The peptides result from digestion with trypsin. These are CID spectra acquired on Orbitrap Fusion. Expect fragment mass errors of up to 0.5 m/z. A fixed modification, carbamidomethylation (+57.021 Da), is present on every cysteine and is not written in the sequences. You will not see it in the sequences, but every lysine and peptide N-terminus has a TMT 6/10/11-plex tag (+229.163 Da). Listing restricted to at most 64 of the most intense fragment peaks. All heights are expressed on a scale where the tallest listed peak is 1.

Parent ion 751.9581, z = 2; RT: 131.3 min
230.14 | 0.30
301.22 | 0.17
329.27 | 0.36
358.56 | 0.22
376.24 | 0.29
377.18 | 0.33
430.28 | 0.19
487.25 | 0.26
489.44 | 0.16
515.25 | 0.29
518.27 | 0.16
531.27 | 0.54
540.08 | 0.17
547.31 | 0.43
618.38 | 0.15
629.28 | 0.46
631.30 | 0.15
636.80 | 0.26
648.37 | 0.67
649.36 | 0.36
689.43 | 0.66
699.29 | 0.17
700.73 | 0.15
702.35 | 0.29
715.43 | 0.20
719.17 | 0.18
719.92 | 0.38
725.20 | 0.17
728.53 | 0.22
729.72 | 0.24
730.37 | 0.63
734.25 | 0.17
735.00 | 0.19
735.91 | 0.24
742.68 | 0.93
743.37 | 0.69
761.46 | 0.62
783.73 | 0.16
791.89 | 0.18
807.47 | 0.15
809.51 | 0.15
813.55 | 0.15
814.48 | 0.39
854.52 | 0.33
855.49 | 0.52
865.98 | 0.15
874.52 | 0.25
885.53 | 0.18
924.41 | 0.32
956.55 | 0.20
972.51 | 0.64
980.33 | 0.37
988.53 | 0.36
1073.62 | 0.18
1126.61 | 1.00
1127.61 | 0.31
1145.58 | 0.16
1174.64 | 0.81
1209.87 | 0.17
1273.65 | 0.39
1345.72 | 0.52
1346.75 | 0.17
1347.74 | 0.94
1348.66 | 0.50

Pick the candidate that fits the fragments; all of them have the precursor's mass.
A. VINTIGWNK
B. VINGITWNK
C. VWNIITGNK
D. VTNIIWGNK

(C)
Ion types: b and y; matched: 5 for A, 5 for B, 14 for C and 8 for D.

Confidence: near certain
Peaks accounted for:
376.24  y1
547.31  y3
648.37  y4
761.46  y5
874.52  y6
988.53  y7
1174.64  y8
329.27  b1
515.25  b2
629.28  b3
855.49  b5
956.55  b6
631.30  y4-NH3
301.22  a1
487.25  a2
742.68  p-H2O(2+)
649.36  y4 13C